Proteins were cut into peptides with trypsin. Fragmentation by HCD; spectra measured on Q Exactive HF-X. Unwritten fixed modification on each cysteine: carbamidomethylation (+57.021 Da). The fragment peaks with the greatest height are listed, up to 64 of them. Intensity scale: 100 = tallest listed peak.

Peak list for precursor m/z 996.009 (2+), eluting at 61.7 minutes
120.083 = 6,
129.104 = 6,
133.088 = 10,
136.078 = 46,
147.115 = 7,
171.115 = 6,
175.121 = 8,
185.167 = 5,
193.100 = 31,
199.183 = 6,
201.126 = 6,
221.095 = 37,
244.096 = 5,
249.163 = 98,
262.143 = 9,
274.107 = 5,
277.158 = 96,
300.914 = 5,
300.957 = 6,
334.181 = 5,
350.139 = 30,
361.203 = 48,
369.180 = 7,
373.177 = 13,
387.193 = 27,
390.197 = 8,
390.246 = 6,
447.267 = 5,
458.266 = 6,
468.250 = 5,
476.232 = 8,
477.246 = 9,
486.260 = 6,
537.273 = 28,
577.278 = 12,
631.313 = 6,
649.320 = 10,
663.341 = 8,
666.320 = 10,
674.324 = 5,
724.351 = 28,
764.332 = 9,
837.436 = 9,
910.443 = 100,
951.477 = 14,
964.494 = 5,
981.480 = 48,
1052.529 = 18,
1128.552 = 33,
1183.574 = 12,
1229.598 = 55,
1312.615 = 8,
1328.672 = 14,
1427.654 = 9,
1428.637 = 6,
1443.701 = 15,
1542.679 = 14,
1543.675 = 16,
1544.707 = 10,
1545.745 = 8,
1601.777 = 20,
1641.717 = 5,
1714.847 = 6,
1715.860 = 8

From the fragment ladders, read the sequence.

The precursor ion (m/z 996.009, charge 2+) has a neutral mass of 1990.003 Da.

From the C-terminus, the y series, with water plus one proton (19.018) as its origin:
y1 147.115: +128.097 = K
y2 262.143: +115.028 = D
y4 537.273: +275.130 = possibly F + Q, or K + M(+15.99) (order not shown)
y5 666.320: +129.047 = E
y7 910.443: +244.123 = possibly F + P, or L/I + M (order not shown)
y8 981.480: +71.037 = A
y9 1128.552: +147.072 = F
y10 1229.598: +101.046 = T
y11 1328.672: +99.074 = V
y12 1443.701: +115.029 = D
y14 1601.777: +158.076 = possibly A + S, or G + T (order not shown)
y15 1714.847: +113.070 = L/I
Step from the final y ion to the whole peptide (MH+): 276.16 = possibly L/I + Y (order not shown)

The b series goes from the N-terminus, and its starting value is a proton (1.007):
b2 277.158: +276.151 = possibly L/I + Y (order not shown)
b3 390.246: +113.088 = L/I
b4 447.267: +57.021 = G
b6 663.341: +216.074 = possibly D + T, or E + S (order not shown)

The complement of y 1443.701 lies 101.05 from b 447.267: T

These steps get as far as [276.151 Da]LGTDVTFA[244.123 Da]E[275.130 Da]DK, leaving the gaps open. I and L are not distinguished.

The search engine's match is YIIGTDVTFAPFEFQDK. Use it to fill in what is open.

276.151: YI, 276.147 by calculation
244.123: PF, 244.121 by calculation
275.130: FQ, 275.127 by calculation
The peptide's calculated mass is 1989.972 Da.

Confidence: almost certain
Labelled peaks: 910.443: y7+; 249.163: a2+; 277.158: b2+; 1229.598: y10+; 981.480: y8+; 136.078: imm(Y); 1128.552: y9+; 537.273: y4+; 387.193: internal-IGTD; 1601.777: y14+; 1443.701: y12+; 1328.672: y11+; 373.177: y3-NH3+; 666.320: y5+; 764.332: internal-PFEFQD; 262.143: y2+; 1715.860: y15+ 13C; 663.341: b6+; 147.115: y1+; 171.115: internal-IG; 1714.847: y15+; 129.104: y1-H2O+; 390.246: b3+; 120.083: imm(F); 201.126: internal-VT; 274.107: internal-GTD; 447.267: b4+; 244.096: internal-QD